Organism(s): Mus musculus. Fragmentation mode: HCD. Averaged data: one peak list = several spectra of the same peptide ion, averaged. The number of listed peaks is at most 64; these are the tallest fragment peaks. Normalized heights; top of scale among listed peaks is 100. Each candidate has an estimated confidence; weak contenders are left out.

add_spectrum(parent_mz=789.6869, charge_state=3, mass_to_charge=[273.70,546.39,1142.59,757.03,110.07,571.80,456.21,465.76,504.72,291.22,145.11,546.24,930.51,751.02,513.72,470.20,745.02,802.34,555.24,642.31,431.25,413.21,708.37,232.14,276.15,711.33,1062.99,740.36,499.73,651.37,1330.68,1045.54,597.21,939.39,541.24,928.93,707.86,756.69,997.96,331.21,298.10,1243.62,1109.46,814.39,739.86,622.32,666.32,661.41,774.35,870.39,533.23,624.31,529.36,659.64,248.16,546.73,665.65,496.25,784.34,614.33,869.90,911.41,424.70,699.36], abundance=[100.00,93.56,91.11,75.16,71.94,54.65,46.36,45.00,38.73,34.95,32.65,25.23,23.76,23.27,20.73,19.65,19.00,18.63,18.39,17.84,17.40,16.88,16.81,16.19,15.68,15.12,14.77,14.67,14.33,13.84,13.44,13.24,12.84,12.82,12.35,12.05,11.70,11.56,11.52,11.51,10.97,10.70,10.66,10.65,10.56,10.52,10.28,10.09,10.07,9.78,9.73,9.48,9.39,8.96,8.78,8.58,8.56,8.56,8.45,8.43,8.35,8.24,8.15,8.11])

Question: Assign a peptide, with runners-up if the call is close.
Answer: (+144.10)-MHTQC(+57.02)HSTPDS(+79.97)AEDVRK(+144.10) (confidence 0.99)

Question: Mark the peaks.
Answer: 273.70 [y3^2]; 546.39 [y3]; 1142.59 [y9-98]; 757.03 [precursor-98^3]; 110.07 [imm. H]; 571.80 [y9-98^2]; 465.76 [y7-98^2]; 504.72 [b7-18^2]; 291.22 [y1]; 145.11 [tag ion]; 930.51 [y7-98]; 513.72 [b7^2]; 470.20 [b6^2]; 802.34 [b5]; 555.24 [b8-18^2]; 642.31 [b4]; 431.25 [y6^2]; 413.21 [b2]; 276.15 [b1]; 1330.68 [y11-98]; 1045.54 [y8-98]; 939.39 [b6]; 928.93 [y15-98^2]; 331.21 [y4^2]; 298.10 [internal C(+57.02)H]; 1243.62 [y10-98]; 1109.46 [b8-18]; 814.39 [y13-98^2]; 622.32 [y10-98^2]; 661.41 [y4]; 774.35 [y12-18^2]; 624.31 [b4-18]; 529.36 [y3-17]; 248.16 [a1]; 496.25 [b3-18]; 784.34 [b5-18]; 911.41 [a6]

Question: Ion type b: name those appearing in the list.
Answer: b1, b2, b4, b5, b6 and b7.

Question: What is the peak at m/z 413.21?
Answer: m/z 413.21 is identified as b2, representing the first 2 residues (MH), charge 1+.

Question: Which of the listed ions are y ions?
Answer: y1, y3, y4 and y6.

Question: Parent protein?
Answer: Alpha-2-HS-glycoprotein (Ahsg, P29699), residues 128 to 144.